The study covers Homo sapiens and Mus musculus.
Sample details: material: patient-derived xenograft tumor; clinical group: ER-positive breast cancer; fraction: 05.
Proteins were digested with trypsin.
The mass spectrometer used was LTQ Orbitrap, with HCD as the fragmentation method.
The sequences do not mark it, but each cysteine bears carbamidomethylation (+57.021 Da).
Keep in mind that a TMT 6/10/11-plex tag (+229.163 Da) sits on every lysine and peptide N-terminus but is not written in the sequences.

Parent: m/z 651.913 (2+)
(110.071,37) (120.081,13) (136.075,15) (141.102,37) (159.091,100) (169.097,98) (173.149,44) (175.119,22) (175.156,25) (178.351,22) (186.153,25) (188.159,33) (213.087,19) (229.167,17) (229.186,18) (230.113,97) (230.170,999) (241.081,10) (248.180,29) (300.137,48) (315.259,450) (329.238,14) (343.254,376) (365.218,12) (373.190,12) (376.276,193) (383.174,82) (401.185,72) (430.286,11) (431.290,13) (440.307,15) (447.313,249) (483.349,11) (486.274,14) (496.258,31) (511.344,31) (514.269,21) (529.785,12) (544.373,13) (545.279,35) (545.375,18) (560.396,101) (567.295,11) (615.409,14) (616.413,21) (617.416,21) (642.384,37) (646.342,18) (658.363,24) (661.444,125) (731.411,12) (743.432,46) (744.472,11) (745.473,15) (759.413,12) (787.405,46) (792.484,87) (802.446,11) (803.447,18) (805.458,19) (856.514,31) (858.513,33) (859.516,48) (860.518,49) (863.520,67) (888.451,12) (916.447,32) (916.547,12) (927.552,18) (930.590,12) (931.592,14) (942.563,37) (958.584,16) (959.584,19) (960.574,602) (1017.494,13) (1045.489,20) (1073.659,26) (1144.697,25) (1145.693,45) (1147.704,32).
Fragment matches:
376.276	y1 +K
447.313	y2 +A
560.396	y3 +I
661.444	y4 +T
792.484	y5 +M
863.520	y6 +A
960.574	y7 +P
343.254	b1 +I
440.307	b2 +P
511.344	b3 +A
642.384	b4 +M
743.432	b5 +T
856.514	b6 +I
927.552	b7 +A
430.286	y2-NH3
942.563	y7-H2O
315.259	a1
483.349	a3
141.102	internal PA-CO
169.097	internal PA
300.137	internal PAM
401.185	internal PAMT
514.269	internal PAMTI
230.170	whole tag
Rank 1: IPAMTIAK
Chance of being right: 99%
Next best: -
Formula: C54[13C]8H109N11[15N]2O14S
Theoretical neutral mass: 1301.8147 Da
Intensity explained: 72%
Bond coverage: 7 of 7
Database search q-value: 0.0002
Measured neutral mass: 1301.811 Da
Residues the ladder does not order: none